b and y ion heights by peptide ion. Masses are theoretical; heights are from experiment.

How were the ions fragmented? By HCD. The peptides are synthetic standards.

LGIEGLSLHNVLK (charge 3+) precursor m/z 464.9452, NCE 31
130.602	1	y2(2+)
147.113	56	y1
171.113	100	b2
237.158	1	y4(2+)
260.197	31	y2
284.197	9	b3
305.687	8	y5(2+)
359.265	8	y3
362.229	4	y6(2+)
405.745	26	y7(2+)
413.239	4	b4
462.287	7	y8(2+)
470.261	5	b5
473.308	25	y4
490.798	44	y9(2+)
517.785	2	b10(2+)
555.319	51	y10(2+)
567.319	2	b11(2+)
610.367	42	y5
611.861	11	y11(2+)
623.861	1	b12(2+)
640.372	42	y12(2+)
723.451	19	y6
810.483	62	y7
920.520	1	b9
923.567	9	y8
980.589	36	y9
1034.563	1	b10
1109.631	25	y10
1133.631	6	b11

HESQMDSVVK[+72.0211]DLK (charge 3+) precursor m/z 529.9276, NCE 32
147.113	18	y1
241.603	3	b4(2+)
260.197	30	y2
267.109	28	b2
288.174	1	y4(2+)
307.124	1	b5(2+)
337.708	10	y5(2+)
354.141	6	b3
364.637	3	b6(2+)
375.224	24	y3
387.242	3	y6(2+)
408.153	7	b7(2+)
482.199	62	b4
488.271	1	y8(2+)
575.340	42	y4
607.280	1	b10(2+)
613.240	19	b5
674.408	100	y5
728.267	13	b6
773.477	14	y6
815.299	25	b7
860.509	27	y7
914.367	8	b8
975.536	12	y8
1013.436	2	b9
1106.576	1	y9

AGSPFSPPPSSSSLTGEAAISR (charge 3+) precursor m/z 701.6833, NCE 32
129.066	11	b2
175.119	100	y1
216.098	10	b3
262.151	10	y2
402.714	4	y8(2+)
460.219	13	b5
547.251	25	b6
644.304	11	b7
646.352	28	y6
703.373	95	y7
730.373	36	y15(2+)
778.899	36	y16(2+)
804.421	58	y8
917.505	25	y9
925.441	2	b10
944.476	8	y19(2+)
1004.537	18	y10
1012.473	7	b11
1091.569	7	y11
1099.505	7	b12
1186.537	4	b13
1299.622	3	b14
1362.686	1	y14
1459.739	3	y15
1556.792	1	y16

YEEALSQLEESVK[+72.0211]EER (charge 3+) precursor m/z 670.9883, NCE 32
175.119	100	y1
293.113	32	b2
304.162	19	y2
317.164	15	y4(2+)
366.698	7	y5(2+)
410.214	14	y6(2+)
422.156	21	b3
433.204	42	y3
493.193	27	b4
595.799	8	y9(2+)
606.277	21	b5
633.320	78	y4
732.389	33	y5
759.886	3	y12(2+)
819.421	51	y6
821.368	16	b7
934.452	6	b8
948.463	88	y7
1063.494	1	b9
1077.506	28	y8
1190.590	7	y9

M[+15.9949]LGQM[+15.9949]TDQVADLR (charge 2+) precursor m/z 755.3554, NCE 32
175.119	68	y1
261.127	56	b2
288.203	100	y2
318.148	15	b3
351.201	12	y6(2+)
403.230	16	y3
446.207	21	b4
474.267	32	y4
532.756	4	y9(2+)
573.336	15	y5
593.242	3	b5
681.838	12	y12(2+)
701.394	43	y6
816.421	35	y7
917.469	74	y8
1064.504	36	y9
1192.563	3	y10
1222.508	2	b11
1249.584	20	y11

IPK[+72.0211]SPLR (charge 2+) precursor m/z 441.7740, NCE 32
175.119	9	y1
211.144	1	b2
288.203	1	y2
298.176	1	b5(2+)
336.706	1	y5(2+)
385.256	15	y3
411.260	1	b3
472.288	100	y4
595.345	1	b5
672.404	28	y5
769.457	1	y6

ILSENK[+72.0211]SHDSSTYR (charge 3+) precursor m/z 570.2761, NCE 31
175.119	9	y1
227.175	24	b2
314.207	2	b3
338.182	3	y2
433.194	3	y7(2+)
439.230	2	y3
476.710	3	y8(2+)
526.262	3	y4
548.767	1	b9(2+)
557.293	1	b5
576.768	5	y9(2+)
613.294	11	y5
633.789	22	y10(2+)
686.323	1	b12(2+)
698.310	8	y11(2+)
728.321	13	y6
741.826	100	y12(2+)
757.409	1	b6
798.368	29	y13(2+)
865.380	14	y7
952.412	22	y8
1152.528	4	y9
1266.571	3	y10
1395.614	1	y11

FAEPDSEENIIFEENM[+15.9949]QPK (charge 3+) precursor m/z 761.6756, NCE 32
147.113	50	y1
219.113	85	b2
244.166	45	y2
317.155	2	y5(2+)
348.155	40	b3
372.224	10	y3
519.260	17	y4
519.732	21	y8(2+)
560.235	9	b5
576.274	2	y9(2+)
633.302	36	y5
647.267	9	b6
689.837	4	y11(2+)
776.310	4	b7
891.388	47	y7
905.352	28	b8
1019.395	69	b9
1032.957	10	y17(2+)
1038.456	100	y8
1132.479	24	b10
1151.540	45	y9
1245.563	3	b11
1264.624	1	y10
1378.667	5	y11
1507.710	3	y12

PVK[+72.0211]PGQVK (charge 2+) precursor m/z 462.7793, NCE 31
147.113	22	y1
197.128	28	b2
246.181	11	y2
247.652	1	b4(2+)
264.661	1	y5(2+)
276.163	2	b5(2+)
340.192	3	b6(2+)
364.719	6	y6(2+)
374.240	3	y3
389.727	1	b7(2+)
397.245	48	b3
414.253	7	y7(2+)
431.261	9	y4
494.297	1	b4
528.314	100	y5
551.319	5	b5
679.377	10	b6
728.430	57	y6
778.446	4	b7
827.499	17	y7

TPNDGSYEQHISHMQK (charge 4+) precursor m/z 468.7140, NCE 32
136.075	100	Y immonium
147.113	20	y1
199.108	7	b2
272.139	5	y4(2+)
275.171	3	y2
294.153	7	y7(3+)
315.655	2	y5(2+)
406.212	17	y3
428.178	10	b4
434.208	10	y10(3+)
440.727	10	y7(2+)
504.756	7	y8(2+)
533.228	3	b14(3+)
543.271	4	y4
569.277	39	y9(2+)
572.231	1	b6
590.934	7	y15(3+)
630.303	17	y5
650.809	11	y10(2+)
722.836	7	y12(2+)
743.387	22	y6
780.349	13	y13(2+)
863.368	2	b15(2+)
880.446	3	y7
1137.547	8	y9

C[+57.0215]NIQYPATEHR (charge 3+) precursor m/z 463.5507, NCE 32
156.593	2	y2(2+)
175.119	47	y1
221.114	4	y3(2+)
271.638	6	y4(2+)
275.081	53	b2
307.156	2	y5(2+)
312.178	47	y2
355.683	41	y6(2+)
388.165	52	b3
437.214	18	y7(2+)
441.220	26	y3
516.224	31	b4
542.268	58	y4
557.786	1	y9(2+)
613.305	48	y5
614.807	2	y10(2+)
679.287	16	b5
710.358	100	y6
847.377	1	b7
873.421	18	y7
1001.480	2	y8

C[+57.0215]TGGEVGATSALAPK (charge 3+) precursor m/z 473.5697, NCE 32
147.113	100	y1
244.166	53	y2
262.086	13	b2
315.203	22	y3
319.107	1	b3
344.205	8	y7(2+)
376.129	7	b4
428.287	10	y4
499.324	22	y5
505.171	37	b5
586.356	34	y6
604.240	5	b6
661.261	2	b7
687.404	30	y7
758.441	11	y8
815.462	8	y9
833.346	1	b9
914.531	1	y10

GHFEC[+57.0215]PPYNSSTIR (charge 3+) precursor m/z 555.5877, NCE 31
175.119	68	y1
195.088	17	b2
195.129	4	y3(2+)
236.103	3	b4(2+)
282.161	4	y5(2+)
288.203	14	y2
316.118	11	b5(2+)
342.156	29	b3
364.645	20	b6(2+)
389.251	12	y3
413.171	11	b7(2+)
469.241	10	y8(2+)
471.199	21	b4
476.283	23	y4
517.767	10	y9(2+)
563.315	36	y5
631.229	89	b5
662.304	2	y11(2+)
677.358	100	y6
728.282	31	b6
804.367	4	y13(2+)
840.421	19	y7
937.474	31	y8
988.398	5	b8
1102.441	1	b9